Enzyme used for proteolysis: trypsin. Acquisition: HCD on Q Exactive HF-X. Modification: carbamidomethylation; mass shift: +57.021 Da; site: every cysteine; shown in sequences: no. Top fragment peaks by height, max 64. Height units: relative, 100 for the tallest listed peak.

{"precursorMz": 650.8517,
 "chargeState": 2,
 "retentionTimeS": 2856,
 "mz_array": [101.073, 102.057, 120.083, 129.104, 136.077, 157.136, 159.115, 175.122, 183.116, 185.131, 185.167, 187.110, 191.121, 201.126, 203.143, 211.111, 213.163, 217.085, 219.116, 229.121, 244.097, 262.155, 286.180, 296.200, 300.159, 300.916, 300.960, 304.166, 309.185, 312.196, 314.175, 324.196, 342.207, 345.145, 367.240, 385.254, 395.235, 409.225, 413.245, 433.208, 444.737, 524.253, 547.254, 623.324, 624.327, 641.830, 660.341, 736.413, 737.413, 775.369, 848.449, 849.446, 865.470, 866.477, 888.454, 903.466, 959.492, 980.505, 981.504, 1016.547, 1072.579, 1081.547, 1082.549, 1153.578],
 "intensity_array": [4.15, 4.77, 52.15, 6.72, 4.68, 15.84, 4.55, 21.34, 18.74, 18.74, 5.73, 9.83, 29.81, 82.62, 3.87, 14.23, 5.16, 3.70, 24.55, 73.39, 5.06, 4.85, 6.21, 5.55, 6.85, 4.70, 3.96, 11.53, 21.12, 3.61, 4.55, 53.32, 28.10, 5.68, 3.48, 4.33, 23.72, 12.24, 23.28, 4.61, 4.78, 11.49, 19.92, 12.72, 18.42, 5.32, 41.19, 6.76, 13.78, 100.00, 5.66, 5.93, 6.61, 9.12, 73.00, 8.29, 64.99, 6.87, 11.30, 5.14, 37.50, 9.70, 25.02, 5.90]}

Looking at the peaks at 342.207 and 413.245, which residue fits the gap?
Gap 71.038: alanine (A), residue mass 71.037.

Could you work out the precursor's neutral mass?
With 1.00728 as the proton mass, (m/z − 1.00728) × 2 = 1299.689 Da.

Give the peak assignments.
y(1) = 175.122, y(2) = 304.166, y(3) = 433.208, y(4) = 547.254, y(5) = 660.341, y(6) = 775.369, y(7) = 888.454, y(8) = 959.492, y(9) = 1072.579, b(2) = 229.121, b(3) = 342.207, b(4) = 413.245, b(2)-H2O = 211.111, b(3)-H2O = 324.196, b(4)-H2O = 395.235, b(9)-NH3 = 980.505, a(1) = 102.057, a(2) = 201.126, int(LA-CO) = 157.136, int(LA) = 185.131, int(VL-CO) = 185.167, int(VL) = 213.163, int(NE) = 244.097, int(AID) = 300.159

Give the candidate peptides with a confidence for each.
EVLAIDINEER
Certainty: 99%
Looks chimeric with: FATDQLVDYAR (2+, m/z 649.83): b(2) = 219.116, y(3) = 409.225, y(4) = 524.253, y(5) = 623.324, y(6) = 736.413